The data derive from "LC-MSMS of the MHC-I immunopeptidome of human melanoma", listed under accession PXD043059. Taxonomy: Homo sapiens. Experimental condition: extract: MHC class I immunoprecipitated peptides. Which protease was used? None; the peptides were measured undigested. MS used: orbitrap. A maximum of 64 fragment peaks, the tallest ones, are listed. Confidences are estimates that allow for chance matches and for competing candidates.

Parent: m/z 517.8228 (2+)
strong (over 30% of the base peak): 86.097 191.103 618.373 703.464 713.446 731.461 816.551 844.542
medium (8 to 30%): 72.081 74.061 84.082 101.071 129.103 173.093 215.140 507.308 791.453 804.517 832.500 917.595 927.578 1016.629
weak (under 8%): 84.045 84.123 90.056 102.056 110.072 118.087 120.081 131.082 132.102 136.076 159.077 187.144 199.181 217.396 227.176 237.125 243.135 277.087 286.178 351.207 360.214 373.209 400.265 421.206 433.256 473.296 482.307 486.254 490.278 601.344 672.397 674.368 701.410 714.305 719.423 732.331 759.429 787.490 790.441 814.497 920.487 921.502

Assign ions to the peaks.
90.056 is y1 +A | 191.103 is y2 +T | 433.256 is b3 +RLY | 490.278 is b4 +G | 618.373 is b5 +K | 731.461 is b6 +I | 844.542 is b7 +I | 473.296 is b8^2+ +T | 173.093 is y2-H2O | 286.178 is y3-H2O | 601.344 is b5-NH3 | 713.446 is b6-H2O | 927.578 is b8-H2O | 703.464 is a6 | 816.551 is a7 | 187.144 is IT-CO internal | 199.181 is II-CO internal | 215.140 is IT internal | 227.176 is II internal | 74.061 is Imm-T | 84.082 is Imm-K-NH3 | 86.097 is Imm-L/I | 136.076 is Imm-Y

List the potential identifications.
RLYGKIITA
Est. probability: 99%

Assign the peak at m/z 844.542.
m/z 844.542 is labelled b7, which refers to the first 7 residues (RLYGKII), charge 1+.

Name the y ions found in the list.
y1 and y2.